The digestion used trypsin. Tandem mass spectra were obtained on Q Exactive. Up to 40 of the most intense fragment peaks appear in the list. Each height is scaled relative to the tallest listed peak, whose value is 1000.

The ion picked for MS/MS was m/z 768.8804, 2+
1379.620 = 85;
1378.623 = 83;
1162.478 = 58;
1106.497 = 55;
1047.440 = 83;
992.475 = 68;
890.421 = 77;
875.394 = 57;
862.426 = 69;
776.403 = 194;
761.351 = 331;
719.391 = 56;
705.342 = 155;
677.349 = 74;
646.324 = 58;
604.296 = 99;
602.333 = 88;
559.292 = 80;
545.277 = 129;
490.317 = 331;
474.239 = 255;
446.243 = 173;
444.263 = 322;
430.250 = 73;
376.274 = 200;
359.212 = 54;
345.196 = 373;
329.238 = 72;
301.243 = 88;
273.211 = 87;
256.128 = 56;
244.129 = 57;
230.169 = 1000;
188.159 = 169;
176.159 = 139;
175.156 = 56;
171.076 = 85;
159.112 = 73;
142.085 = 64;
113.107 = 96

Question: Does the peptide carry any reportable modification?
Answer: Yes, it carries a TMT 6/10/11-plex tag on the N-terminus and a TMT 6/10/11-plex tag on K11.

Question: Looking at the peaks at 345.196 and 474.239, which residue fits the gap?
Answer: A gap of 129.043 fits glutamate (E), residue mass 129.043.

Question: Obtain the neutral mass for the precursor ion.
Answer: Taking the proton mass 1.00728 off the m/z and then multiplying by 2 gives 1535.746 Da.

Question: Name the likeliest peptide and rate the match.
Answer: [TMT6plex]-DEATDGGGDNK[TMT6plex] (prob. 99%)

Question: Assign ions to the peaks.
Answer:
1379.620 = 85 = unassigned;
1378.623 = 83 = unassigned;
1162.478 = 58 = unassigned;
1106.497 = 55 = unassigned;
1047.440 = 83 = b9;
992.475 = 68 = y8;
890.421 = 77 = unassigned;
875.394 = 57 = b7;
862.426 = 69 = unassigned;
776.403 = 194 = y6;
761.351 = 331 = b5;
719.391 = 56 = y5;
705.342 = 155 = unassigned;
677.349 = 74 = unassigned;
646.324 = 58 = b4;
604.296 = 99 = unassigned;
602.333 = 88 = unassigned;
559.292 = 80 = unassigned;
545.277 = 129 = b3;
490.317 = 331 = y2;
474.239 = 255 = b2;
446.243 = 173 = a2;
444.263 = 322 = unassigned;
430.250 = 73 = unassigned;
376.274 = 200 = y1;
359.212 = 54 = unassigned;
345.196 = 373 = b1;
329.238 = 72 = unassigned;
301.243 = 88 = unassigned;
273.211 = 87 = unassigned;
256.128 = 56 = unassigned;
244.129 = 57 = unassigned;
230.169 = 1000 = cleaved tag;
188.159 = 169 = unassigned;
176.159 = 139 = unassigned;
175.156 = 56 = unassigned;
171.076 = 85 = unassigned;
159.112 = 73 = unassigned;
142.085 = 64 = unassigned;
113.107 = 96 = unassigned

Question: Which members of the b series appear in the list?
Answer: b1, b2, b3, b4, b5, b7 and b9.

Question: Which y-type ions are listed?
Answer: y1, y2, y5, y6 and y8.